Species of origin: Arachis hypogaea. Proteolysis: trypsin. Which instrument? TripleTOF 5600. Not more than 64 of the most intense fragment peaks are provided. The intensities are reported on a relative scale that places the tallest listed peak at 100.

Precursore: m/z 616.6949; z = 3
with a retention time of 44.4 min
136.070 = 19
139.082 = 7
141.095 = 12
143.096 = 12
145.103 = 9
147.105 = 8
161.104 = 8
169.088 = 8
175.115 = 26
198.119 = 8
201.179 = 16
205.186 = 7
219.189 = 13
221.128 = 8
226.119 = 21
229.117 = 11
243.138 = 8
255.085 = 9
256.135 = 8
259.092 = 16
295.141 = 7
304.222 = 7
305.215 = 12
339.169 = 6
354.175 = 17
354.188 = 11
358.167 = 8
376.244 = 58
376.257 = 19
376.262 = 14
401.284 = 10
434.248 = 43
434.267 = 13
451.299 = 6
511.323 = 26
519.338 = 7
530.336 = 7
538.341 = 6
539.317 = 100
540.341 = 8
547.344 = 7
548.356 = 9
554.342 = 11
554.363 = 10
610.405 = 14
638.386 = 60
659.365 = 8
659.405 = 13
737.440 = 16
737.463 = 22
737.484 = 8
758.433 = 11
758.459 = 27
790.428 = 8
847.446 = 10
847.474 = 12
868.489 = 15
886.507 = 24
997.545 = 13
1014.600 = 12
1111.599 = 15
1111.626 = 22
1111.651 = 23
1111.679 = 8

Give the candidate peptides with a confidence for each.
[iTRAQ8plex]-AYVVPQQVEELLR [very high, 99%]

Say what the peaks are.
539.317: b2
638.386: b3
376.244: b1
175.115: y1
511.323: a2
886.507: y7
354.175: int PQQ
737.440: b4
1111.599: y9
868.489: y7-H2O
997.545: y8-NH3
758.433: y6
401.284: y3
659.365: y5
530.336: y4

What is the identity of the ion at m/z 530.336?
At m/z 530.336: y4, corresponding to the last 4 residues (ELLR), charge 1+.

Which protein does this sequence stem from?
Nicotinate phosphoribosyltransferase (Ahy_A01g003656, A0A445ETV9), residues 472 to 484; number of other genes with the same peptide: 3.

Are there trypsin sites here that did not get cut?
Count: 0.